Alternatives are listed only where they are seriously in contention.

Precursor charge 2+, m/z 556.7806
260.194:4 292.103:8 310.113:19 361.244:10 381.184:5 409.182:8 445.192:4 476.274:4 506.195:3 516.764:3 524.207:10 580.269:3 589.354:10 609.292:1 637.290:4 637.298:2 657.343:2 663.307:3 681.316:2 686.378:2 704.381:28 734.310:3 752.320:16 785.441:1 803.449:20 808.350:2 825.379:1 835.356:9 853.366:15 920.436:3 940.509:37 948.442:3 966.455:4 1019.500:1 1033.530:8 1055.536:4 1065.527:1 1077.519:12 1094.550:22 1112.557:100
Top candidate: GDHVDLDTLK
How sure: very strong
Molecular formula: C47H77N13O18
Monoisotopic mass: 1111.5510 Da
Precursor error: -3.9 ppm
Explained intensity: 83%
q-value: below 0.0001
Protein match: TonB-dependent outer membrane channel HutA (hutA, A0A0H3CA06)
Protein positions: 140-149
Measured neutral mass: 1111.547 Da
Residues whose order the peaks leave open: none
Ions assigned:
260.194 4 y2
292.103 8 b3-18
310.113 19 b3
361.244 10 y3
381.184 5 a4
409.182 8 b4
445.192 4 int(DLDT)
476.274 4 y4
506.195 3 b5-18
516.764 3 none
524.207 10 b5
580.269 3 none
589.354 10 y5
609.292 1 none
637.290 4 b6
637.298 2 none
657.343 2 none
663.307 3 none
681.316 2 none
686.378 2 none
704.381 28 y6
734.310 3 b7-18
752.320 16 b7
785.441 1 y7-18
803.449 20 y7
808.350 2 none
825.379 1 none
835.356 9 b8-18
853.366 15 b8
920.436 3 none
940.509 37 y8
948.442 3 b9-18
966.455 4 b9
1019.500 1 none
1033.530 8 none
1055.536 4 y9
1065.527 1 none
1077.519 12 none
1094.550 22 none
1112.557 100 prec

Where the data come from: The material is from Caulobacter vibrioides NA1000. The sample was digested using trypsin. Source instrument: timsTOF Pro.